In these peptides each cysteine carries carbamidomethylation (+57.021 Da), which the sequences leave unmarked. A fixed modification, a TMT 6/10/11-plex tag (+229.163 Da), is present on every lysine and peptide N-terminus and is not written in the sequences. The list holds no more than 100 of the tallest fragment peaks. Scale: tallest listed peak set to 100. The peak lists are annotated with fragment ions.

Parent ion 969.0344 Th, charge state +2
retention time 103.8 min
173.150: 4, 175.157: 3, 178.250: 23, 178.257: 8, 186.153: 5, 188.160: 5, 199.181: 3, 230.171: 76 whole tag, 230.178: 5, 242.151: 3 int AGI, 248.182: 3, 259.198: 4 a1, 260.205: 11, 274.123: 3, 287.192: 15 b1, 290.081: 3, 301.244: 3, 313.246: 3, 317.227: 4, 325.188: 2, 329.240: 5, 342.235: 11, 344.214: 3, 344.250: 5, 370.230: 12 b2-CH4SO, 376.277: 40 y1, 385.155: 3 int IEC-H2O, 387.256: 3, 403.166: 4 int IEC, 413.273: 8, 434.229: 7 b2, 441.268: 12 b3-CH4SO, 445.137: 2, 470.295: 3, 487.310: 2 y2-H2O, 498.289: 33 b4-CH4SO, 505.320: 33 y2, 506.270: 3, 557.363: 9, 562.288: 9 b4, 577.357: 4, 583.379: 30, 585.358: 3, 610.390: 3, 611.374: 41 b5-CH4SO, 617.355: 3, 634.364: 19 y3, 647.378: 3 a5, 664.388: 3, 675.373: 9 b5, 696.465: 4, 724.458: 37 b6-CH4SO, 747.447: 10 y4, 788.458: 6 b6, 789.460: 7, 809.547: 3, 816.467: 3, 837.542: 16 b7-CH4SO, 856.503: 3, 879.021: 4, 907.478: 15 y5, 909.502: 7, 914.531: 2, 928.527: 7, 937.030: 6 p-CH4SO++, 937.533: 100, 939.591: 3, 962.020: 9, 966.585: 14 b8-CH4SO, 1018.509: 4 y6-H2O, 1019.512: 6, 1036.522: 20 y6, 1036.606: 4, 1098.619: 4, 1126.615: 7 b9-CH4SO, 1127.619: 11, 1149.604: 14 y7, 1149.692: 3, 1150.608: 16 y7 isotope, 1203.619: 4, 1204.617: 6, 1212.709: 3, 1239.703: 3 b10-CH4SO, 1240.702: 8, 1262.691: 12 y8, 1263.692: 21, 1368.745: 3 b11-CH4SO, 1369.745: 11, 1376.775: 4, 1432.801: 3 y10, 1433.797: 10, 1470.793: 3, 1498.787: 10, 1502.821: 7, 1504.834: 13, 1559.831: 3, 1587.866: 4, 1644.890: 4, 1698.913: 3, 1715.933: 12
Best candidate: GM[+15.9949]AGILIECLEEK
Conf.: confident
Theoretical neutral mass: 1936.0415 Da
Precursor mass error: +6.6 ppm
Explained intensity: 51%
Cleavages seen: 12 of 12
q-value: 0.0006
Protein's organism: Desulfitobacterium hafniense
Observed mass: 1936.054 Da
Peptide ends: one end was not made by the enzyme

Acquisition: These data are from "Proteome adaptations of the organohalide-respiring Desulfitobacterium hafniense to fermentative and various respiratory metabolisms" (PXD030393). Material from Desulfitobacterium hafniense DCB-2 was analysed. Sample details: strain: DCB-2; material: cells; extract: OFF-Gel peptide fraction; fraction: 02. enzyme=trypsin. Acquisition: HCD on Orbitrap Fusion Lumos.